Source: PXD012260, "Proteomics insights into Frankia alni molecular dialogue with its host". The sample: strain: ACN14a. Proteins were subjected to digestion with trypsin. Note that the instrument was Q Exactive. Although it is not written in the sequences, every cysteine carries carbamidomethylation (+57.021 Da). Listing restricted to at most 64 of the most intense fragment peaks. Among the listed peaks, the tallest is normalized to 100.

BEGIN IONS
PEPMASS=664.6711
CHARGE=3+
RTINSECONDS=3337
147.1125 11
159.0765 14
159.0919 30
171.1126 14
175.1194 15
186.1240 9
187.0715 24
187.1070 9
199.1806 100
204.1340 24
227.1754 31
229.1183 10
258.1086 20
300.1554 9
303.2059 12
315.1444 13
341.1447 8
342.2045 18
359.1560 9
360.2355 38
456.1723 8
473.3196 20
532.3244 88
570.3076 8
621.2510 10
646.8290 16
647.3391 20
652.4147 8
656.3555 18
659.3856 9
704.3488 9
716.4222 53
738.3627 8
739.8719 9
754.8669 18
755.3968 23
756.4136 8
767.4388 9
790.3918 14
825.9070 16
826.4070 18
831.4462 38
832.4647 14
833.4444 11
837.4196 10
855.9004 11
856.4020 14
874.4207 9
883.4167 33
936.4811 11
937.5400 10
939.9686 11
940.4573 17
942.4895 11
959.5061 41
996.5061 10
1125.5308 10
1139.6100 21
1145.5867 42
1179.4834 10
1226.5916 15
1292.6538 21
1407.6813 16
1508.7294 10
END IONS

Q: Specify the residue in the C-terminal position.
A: K, lysine.

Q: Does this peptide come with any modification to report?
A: Modifications to report: none.

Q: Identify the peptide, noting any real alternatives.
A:
#1 ILDAATDFWQDGWIGRK, probability 98%

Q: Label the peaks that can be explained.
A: y1 = 147.1125; DA-CO internal = 159.0765; Imm-W = 159.0919; IG internal = 171.1126; DA internal = 187.0715; a2 = 199.1806; b2 = 227.1754; LD internal = 229.1183; DAA internal = 258.1086; LDA internal = 300.1554; WQ internal = 315.1444; b3 = 342.2045; DAAT internal = 359.1560; y3 = 360.2355; y4 = 473.3196; y10²⁺ = 646.8290; y11²⁺ = 704.3488; y6 = 716.4222; y12²⁺ = 754.8669; y13²⁺ = 790.3918; y14²⁺ = 825.9070; y14²⁺+i = 826.4070; y7 = 831.4462; y15-H2O²⁺ = 874.4207; y15²⁺ = 883.4167; y16²⁺ = 939.9686; y8-NH3 = 942.4895; y8 = 959.5061; precursor²⁺ = 996.5061; y9 = 1145.5867; y10 = 1292.6538; y11 = 1407.6813; y12 = 1508.7294
Further peaks fit a co-eluting peptide: KNVWQVVSDGLDHIVVGK, 3+, precursor 665.03. Ions: y2 = 204.1340; y6 = 652.4147; b5 = 656.3555; y7 = 767.4388; y11 = 1139.6100